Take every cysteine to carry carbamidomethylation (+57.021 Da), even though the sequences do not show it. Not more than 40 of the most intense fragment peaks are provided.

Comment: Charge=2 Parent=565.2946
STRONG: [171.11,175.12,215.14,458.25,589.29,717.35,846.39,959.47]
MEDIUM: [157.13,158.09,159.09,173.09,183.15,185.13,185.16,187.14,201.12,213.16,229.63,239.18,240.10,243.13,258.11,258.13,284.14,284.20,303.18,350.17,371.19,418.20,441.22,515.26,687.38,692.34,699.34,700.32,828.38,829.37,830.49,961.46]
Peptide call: AVIEQMPWR
Match confidence: very high
Modifications: none; Elemental formula: C51H80N14O13S; Calculated monoisotopic mass: 1128.5750 Da; Error: -0.3 ppm; Share of listed intensity explained: 81%; Bond coverage: 6 of 8
Peak annotations: y_1 at 175.12, y_3 at 458.25, y_4 at 589.29, y_5 at 717.35, y_6 at 846.39, y_7 at 959.47, b_2 at 171.11, b_3 at 284.20, y_1-NH3 at 158.09, y_3-NH3 at 441.22, y_5-NH3 at 700.32, y_6-H2O at 828.38, y_6-NH3 at 829.37, internal VI-CO at 185.16, internal VI at 213.16, internal IE-CO at 215.14, internal EQ-H2O at 240.10, internal IE at 243.13, internal EQ at 258.11, internal PW at 284.14, internal IEQ at 371.19, W immonium at 159.09

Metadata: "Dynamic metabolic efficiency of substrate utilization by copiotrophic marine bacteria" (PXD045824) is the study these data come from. Organisms in this study: Alteromonas macleodii and Ruegeria pomeroyi DSS-3. The sample: strain: DSS-3; material: cells; medium: acetate. enzyme=trypsin. Instrument = Orbitrap Fusion.